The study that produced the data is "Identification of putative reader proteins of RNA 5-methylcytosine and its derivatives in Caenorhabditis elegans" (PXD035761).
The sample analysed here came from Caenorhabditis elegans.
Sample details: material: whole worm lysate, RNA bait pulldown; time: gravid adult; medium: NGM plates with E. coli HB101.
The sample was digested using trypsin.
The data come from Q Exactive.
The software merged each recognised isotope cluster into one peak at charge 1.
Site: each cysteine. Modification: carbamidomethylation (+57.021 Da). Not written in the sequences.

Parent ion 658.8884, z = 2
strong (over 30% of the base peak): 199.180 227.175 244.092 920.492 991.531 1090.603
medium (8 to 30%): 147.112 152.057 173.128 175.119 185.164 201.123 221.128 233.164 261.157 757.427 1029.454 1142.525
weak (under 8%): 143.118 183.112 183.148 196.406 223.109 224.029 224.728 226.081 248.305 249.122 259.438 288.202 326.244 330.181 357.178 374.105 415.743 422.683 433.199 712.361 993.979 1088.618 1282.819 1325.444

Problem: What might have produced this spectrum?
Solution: LLVAYNNQIIR, probability 99%

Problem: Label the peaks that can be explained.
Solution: y1+ = 175.119, y2+ = 288.202, y6+ = 757.427, y7+ = 920.492, y8+ = 991.531, y9+ = 1090.603, b2+ = 227.175, b3+ = 326.244, a2+ = 199.180

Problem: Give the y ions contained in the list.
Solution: y1, y2, y6, y7, y8 and y9.